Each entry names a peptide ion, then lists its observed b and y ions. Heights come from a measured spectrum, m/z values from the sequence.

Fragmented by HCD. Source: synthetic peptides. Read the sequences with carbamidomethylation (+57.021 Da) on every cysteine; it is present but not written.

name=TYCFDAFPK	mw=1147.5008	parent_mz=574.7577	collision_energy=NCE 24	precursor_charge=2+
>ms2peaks
(147.113,1%) y1, (244.166,19%) y2, (265.118,28%) b2, (391.234,3%) y3, (425.149,7%) b3,
(442.702,17%) y7++, (462.271,5%) y4, (524.234,11%) y8++, (572.217,1%) b4, (577.298,8%) y5,
(687.244,1%) b5, (724.366,26%) y6, (758.281,1%) b6, (884.397,100%) y7, (905.350,2%) b7,
(1047.460,3%) y8
//

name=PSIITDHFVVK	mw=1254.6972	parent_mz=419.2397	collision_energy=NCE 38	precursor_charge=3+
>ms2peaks
(147.113,29%) y1, (173.128,100%) y3++, (185.092,22%) b2, (246.181,16%) y2, (298.176,13%) b3,
(315.192,4%) y5++, (345.250,7%) y3, (372.706,1%) y6++, (382.701,20%) b7++, (411.260,3%) b4,
(423.229,4%) y7++, (456.235,2%) b8++, (479.771,2%) y8++, (492.318,12%) y4, (512.308,1%) b5,
(627.335,11%) b6, (629.377,10%) y5, (744.404,4%) y6, (764.394,7%) b7, (845.452,11%) y7,
(911.462,1%) b8, (958.536,6%) y8
//

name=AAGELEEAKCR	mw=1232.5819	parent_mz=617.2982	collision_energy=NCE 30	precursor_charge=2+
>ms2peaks
(143.081,18%) b2, (175.119,8%) y1, (200.103,15%) b3, (329.146,30%) b4, (332.166,1%) y5++,
(335.150,15%) y2, (396.687,5%) y6++, (442.230,9%) b5, (453.229,26%) y7++, (463.245,17%) y3,
(517.750,12%) y8++, (534.282,32%) y4, (546.261,100%) y9++, (571.272,5%) b6, (581.780,45%) y10++,
(663.324,48%) y5, (700.315,4%) b7, (771.352,3%) b8, (792.367,82%) y6, (905.451,65%) y7,
(1034.494,6%) y8, (1059.478,3%) b10, (1091.515,30%) y9, (1162.552,1%) y10
//

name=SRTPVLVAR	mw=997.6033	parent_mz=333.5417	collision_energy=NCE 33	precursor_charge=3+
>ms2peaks
(173.098,4%) b3++, (173.116,2%) y3++, (175.119,60%) y1, (221.624,5%) b4++, (244.140,26%) b2,
(246.156,39%) y2, (345.188,100%) b3, (345.224,68%) y3, (442.241,3%) b4, (458.309,84%) y4,
(541.309,53%) b5, (557.377,5%) y5, (654.393,7%) b6
//

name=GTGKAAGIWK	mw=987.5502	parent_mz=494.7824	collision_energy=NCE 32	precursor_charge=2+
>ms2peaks
(147.113,100%) y1, (159.076,18%) b2, (333.192,98%) y2, (344.193,4%) b4, (387.237,16%) y7++,
(415.230,18%) b5, (415.748,40%) y8++, (446.276,7%) y3, (466.272,24%) y9++, (486.267,49%) b6,
(503.298,17%) y4, (543.289,19%) b7, (574.335,37%) y5, (645.372,70%) y6, (656.373,67%) b8,
(773.467,8%) y7, (830.488,30%) y8, (842.452,17%) b9
//

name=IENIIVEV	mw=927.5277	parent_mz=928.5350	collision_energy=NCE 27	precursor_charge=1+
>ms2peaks
(243.134,7%) b2, (247.129,6%) y2, (357.177,80%) b3, (470.261,100%) b4, (583.345,31%) b5,
(682.413,20%) b6, (811.456,11%) b7
//

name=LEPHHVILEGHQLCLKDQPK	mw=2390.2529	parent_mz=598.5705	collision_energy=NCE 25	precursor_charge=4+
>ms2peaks
(147.113,4%) y1, (243.134,28%) b2, (244.166,2%) y2, (357.190,2%) b6++, (413.732,6%) b7++,
(441.899,3%) y11+++, (522.608,2%) y13+++, (555.284,2%) b14+++, (592.979,1%) b15+++, (593.326,3%) y15+++,
(639.012,9%) y16+++, (662.346,5%) y11++, (674.019,2%) b17+++, (684.698,7%) y17+++, (717.049,100%) y18+++,
(726.867,6%) y12++, (760.064,2%) y19+++, (783.409,10%) y13++, (826.457,2%) b7, (839.951,5%) y14++,
(889.485,5%) y15++, (958.015,7%) y16++
//

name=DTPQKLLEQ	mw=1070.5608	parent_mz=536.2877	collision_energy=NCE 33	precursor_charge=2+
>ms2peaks
(147.076,100%) y1, (217.082,27%) b2, (276.119,10%) y2, (314.135,1%) b3, (389.203,5%) y3,
(428.250,81%) y7++, (442.193,2%) b4, (478.774,1%) y8++, (502.287,3%) y4, (570.288,1%) b5,
(630.382,35%) y5, (683.372,7%) b6, (758.441,18%) y6, (796.456,2%) b7, (855.493,25%) y7,
(925.499,1%) b8
//

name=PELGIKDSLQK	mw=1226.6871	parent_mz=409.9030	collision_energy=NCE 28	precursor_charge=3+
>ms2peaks
(147.113,67%) y1, (227.103,57%) b2, (340.187,20%) b3, (359.708,14%) y6++, (377.211,12%) b7++,
(397.208,39%) b4, (420.727,8%) b8++, (444.761,23%) y8++, (475.287,26%) y4, (477.269,9%) b9++,
(501.303,100%) y9++, (510.292,20%) b5, (565.824,67%) y10++, (590.314,88%) y5, (718.409,30%) y6
//